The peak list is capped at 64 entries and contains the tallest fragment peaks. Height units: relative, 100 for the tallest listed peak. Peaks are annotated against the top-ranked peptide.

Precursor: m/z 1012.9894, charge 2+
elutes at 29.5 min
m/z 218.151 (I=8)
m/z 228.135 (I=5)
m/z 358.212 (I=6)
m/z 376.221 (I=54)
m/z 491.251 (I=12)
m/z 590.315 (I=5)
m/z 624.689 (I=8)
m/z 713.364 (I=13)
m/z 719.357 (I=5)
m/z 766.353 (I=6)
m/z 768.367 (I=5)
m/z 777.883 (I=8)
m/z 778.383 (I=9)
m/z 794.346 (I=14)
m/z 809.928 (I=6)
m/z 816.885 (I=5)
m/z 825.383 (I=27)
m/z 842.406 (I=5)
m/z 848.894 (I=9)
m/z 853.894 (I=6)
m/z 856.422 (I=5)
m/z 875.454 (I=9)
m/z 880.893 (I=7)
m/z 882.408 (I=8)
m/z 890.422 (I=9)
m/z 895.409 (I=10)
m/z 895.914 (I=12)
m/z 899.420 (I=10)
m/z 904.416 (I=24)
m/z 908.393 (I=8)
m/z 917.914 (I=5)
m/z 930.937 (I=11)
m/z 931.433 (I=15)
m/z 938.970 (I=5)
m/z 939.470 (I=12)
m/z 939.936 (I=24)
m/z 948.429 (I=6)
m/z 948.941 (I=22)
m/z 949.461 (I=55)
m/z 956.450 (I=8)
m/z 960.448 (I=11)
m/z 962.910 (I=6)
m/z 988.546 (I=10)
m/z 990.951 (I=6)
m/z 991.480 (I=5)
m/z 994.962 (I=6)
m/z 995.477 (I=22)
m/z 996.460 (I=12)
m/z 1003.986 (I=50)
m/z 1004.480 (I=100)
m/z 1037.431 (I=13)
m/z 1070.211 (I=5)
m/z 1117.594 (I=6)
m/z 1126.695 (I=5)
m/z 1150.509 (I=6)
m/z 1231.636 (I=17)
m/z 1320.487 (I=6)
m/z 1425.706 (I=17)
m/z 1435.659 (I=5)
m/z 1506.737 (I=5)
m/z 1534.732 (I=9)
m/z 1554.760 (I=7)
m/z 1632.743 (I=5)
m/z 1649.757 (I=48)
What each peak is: 1004.480 is precursor-NH3++, 376.221 is y4, 1003.986 is precursor-H2O++, 1649.757 is b13, 825.383 is b13++, 939.936 is b16++, 904.416 is b15++, 1231.636 is y11, 1425.706 is y12, 931.433 is b16-NH3++, 794.346 is b6, 713.364 is y12++, 1037.431 is b8, 491.251 is y5, 895.914 is b15-NH3++, 930.937 is b16-H2O++, 899.420 is y15++, 988.546 is y9, 895.409 is b15-H2O++, 875.454 is y8, 890.422 is y15-H2O++, 1534.732 is b12, 778.383 is y13++ M+1, 908.393 is b7, 777.883 is y13++, 956.450 is y16++, 218.151 is y2, 1554.760 is y13, 358.212 is y4-H2O, 1117.594 is y10, 1150.509 is b9, 766.353 is a6, 853.894 is b14++, 228.135 is b2, 1435.659 is b11, 590.315 is y6, 1506.737 is a12, 842.406 is y14++, 1632.743 is b13-NH3, 719.357 is y7
Matches:
  LNNEEH[Carbamidomethyl]NELREVDGTAK, 0.90
Modified residues: carbamidomethylation on H6
Elemental formula: C82H133N27O33
Calculated mass: 2023.9559 Da
Precursor mass error: +4.1 ppm
Share of listed intensity explained: 72%
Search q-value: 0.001
Protein match: Receptor-interacting serine/threonine-protein kinase 1 (RIPK1, Q13546)
Order not shown by the fragments: none

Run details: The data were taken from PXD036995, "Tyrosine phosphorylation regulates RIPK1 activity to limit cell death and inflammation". Species: Homo sapiens. Sample conditions: strain: HEK293T; material: cells; genotype: overexpression of Flag-tagged human RIPK1; treatment: anti-Flag pull-down of Flag-RIPK1; extract: anti-Flag immunoprecipitate, in-gel tryptic digest. The digesting enzyme was trypsin. MS instrument: Orbitrap Fusion | fragmentation: HCD.